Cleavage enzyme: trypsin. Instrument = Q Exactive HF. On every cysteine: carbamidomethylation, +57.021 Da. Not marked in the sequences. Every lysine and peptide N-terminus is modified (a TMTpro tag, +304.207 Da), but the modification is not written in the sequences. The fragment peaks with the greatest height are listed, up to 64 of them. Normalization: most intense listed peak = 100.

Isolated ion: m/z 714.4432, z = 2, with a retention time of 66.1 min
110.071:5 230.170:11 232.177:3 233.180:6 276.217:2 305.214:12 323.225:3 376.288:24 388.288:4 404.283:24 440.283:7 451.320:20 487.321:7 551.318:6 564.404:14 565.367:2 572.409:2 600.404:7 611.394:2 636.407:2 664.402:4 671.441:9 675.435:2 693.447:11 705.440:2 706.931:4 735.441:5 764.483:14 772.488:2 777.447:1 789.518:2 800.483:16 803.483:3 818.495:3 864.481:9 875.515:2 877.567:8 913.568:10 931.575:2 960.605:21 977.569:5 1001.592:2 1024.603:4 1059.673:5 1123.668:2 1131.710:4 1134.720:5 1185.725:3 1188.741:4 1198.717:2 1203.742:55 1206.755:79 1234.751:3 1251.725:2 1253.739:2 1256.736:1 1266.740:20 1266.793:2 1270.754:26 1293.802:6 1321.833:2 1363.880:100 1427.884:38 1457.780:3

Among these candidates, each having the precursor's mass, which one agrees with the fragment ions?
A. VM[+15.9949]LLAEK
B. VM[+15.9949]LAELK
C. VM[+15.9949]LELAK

It is B, VM[+15.9949]LAELK.

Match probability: 99%
Explained peaks: 1427.884 precursor, 376.288 a1, 404.283 b1, 960.605 y6-CH4SO, 451.320 y1, 800.483 b5-CH4SO, 564.404 y2, 764.483 y4, 305.214 intact tag, 693.447 y3, 913.568 b6-CH4SO, 671.441 b4-CH4SO, 864.481 b5, 877.567 y5, 600.404 b3-CH4SO, 487.321 b2-CH4SO, 551.318 b2, 735.441 b4, 977.569 b6, 1024.603 y6, 664.402 b3, 675.435 y3-H2O, 636.407 a3, 705.440 precursor-H2O++